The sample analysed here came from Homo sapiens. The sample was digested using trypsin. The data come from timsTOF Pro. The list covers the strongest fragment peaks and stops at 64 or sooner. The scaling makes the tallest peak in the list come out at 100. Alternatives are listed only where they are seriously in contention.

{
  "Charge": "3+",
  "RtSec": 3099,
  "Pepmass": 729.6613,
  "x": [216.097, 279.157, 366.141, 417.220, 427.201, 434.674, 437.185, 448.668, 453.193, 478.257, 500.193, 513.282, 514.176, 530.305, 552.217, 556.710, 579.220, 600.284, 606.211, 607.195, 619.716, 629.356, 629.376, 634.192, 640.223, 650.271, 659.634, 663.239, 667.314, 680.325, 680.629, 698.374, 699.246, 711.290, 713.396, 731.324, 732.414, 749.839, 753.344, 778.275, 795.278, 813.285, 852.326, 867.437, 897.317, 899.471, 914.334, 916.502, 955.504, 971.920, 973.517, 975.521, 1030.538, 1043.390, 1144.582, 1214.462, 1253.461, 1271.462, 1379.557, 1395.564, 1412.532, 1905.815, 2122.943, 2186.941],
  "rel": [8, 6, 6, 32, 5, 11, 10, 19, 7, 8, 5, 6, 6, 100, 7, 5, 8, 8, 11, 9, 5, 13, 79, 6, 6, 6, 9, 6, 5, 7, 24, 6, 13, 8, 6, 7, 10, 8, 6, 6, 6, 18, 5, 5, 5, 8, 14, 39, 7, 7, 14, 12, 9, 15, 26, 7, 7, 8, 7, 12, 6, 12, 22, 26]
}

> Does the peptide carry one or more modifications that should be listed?
Yes. The peptide carries the following: propionamide on C3 and oxidation on M5.

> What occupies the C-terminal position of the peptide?
Arginine (R)

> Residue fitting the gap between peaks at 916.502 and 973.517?
Peak-to-peak difference 57.015; matches glycine (G), residue mass 57.021.

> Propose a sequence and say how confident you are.
VYC[Propionamide]DM[Oxidation]NTENGGWTVIQNR (99%)

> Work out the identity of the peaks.
y4 at 530.305; y5 at 629.376; y7 at 916.502; y3 at 417.220; y10 at 1144.582; b6 at 813.285; b8 at 1043.390; b7 at 914.334; y8 at 973.517; b5 at 699.246; b3 at 437.185; y9 at 1030.538; internal NT at 216.097; y8-H2O^2 at 478.257; y7-NH3 at 899.471; b11 at 1271.462; y8-H2O at 955.504; b4 at 552.217; b11-H2O at 1253.461; b10 at 1214.462; b6-H2O at 795.278; y6-NH3 at 713.396; y4-NH3 at 513.282; b7-NH3 at 897.317

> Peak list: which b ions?
b3, b4, b5, b6, b7, b8, b10 and b11.

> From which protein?
Fibrinogen beta chain (FGB, P02675), residues 268 to 285.

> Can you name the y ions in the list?
y3, y4, y5, y7, y8, y9 and y10.

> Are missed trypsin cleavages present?
No missed sites.